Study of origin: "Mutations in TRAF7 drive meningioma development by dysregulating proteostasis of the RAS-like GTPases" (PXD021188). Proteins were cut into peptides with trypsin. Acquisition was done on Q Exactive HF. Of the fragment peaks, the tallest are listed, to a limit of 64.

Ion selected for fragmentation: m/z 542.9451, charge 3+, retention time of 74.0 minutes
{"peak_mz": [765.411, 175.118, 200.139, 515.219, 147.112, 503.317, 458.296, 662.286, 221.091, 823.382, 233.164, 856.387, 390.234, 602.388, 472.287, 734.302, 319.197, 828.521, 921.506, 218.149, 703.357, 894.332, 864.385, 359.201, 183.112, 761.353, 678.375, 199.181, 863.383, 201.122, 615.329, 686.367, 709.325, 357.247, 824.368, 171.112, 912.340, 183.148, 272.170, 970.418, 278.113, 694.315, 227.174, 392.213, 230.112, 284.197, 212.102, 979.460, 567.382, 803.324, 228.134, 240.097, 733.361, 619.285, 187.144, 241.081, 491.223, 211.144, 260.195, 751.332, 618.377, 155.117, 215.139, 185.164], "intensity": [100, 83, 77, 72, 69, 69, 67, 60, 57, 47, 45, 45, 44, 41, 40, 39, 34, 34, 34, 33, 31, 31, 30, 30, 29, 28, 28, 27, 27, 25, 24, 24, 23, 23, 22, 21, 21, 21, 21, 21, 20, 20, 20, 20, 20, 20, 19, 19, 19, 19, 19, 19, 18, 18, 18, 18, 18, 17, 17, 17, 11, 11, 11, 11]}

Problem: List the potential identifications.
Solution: EELHQDC[Carbamidomethyl]LVLATAK
Confidence: secure, 99%
Alternative assignments: n/a

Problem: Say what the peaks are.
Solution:
y2-H2O+: 200.139
y1+: 147.112
y5+: 503.317
y4+: 390.234
y6+: 602.388
b6-H2O+: 734.302
y3+: 319.197
y2+: 218.149
b7-H2O+: 894.332
y2-NH3+: 201.122
b7+: 912.340
int. VLA: 284.197
b5-H2O+: 619.285
b2-H2O+: 241.081
b4-H2O+: 491.223

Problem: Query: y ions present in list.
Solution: y1, y2, y3, y4, y5 and y6.

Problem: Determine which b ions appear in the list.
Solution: b7.

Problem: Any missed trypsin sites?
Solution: There are none.